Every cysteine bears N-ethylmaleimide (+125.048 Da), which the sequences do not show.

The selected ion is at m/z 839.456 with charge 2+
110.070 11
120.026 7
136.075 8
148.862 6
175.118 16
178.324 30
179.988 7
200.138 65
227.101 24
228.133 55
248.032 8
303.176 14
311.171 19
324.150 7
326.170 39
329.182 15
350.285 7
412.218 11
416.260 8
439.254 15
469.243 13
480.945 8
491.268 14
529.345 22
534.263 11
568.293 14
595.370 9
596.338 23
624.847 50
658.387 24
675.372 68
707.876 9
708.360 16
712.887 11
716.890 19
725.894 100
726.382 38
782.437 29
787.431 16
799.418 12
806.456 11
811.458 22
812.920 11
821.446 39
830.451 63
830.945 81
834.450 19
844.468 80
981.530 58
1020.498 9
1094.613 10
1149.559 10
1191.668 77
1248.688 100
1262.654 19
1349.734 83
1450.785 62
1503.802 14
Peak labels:
175.118 y1 +R
303.176 y2 +Q
416.260 y3 +L
529.345 y4 +L
658.387 y5 +E
844.468 y6 +W
981.530 y7 +H
491.268 y7²⁺
1094.613 y8 +L
1191.668 y9 +P
596.338 y9²⁺
1248.688 y10 +G
624.847 y10²⁺
1349.734 y11 +T
675.372 y11²⁺
1450.785 y12 +T
725.894 y12²⁺
782.437 y13²⁺ +L
228.133 b2 +NL
329.182 b3 +T
834.450 b8
1149.559 b10 +WE
1262.654 b11 +L
1503.802 b13 +LQ
716.890 y12-H2O²⁺
311.171 b3-H2O
412.218 b4-H2O
469.243 b5-H2O
200.138 a2
806.456 a8
830.451 precursor-H2O²⁺
830.945 precursor-NH3²⁺
110.070 imm. H
Best hit: NLTTGPLHWELLQR
Certainty: almost certain
Elemental formula: C76H120N22O21
Calculated monoisotopic mass: 1676.8998 Da
Matched intensity: 77%
Bond coverage: 13 of 13
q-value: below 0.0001
Precursor neutral mass: 1676.897 Da
Order taken from the database: none

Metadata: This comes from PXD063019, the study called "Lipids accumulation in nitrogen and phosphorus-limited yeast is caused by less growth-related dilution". Species in the dataset: Yarrowia lipolytica and Rhodotorula toruloides. Experimental condition: strain: IFO0880; material: cells; method: label-free data-dependent acquisition, Orbitrap Fusion Lumos. The protein sample was treated with trypsin for digestion. These are HCD spectra.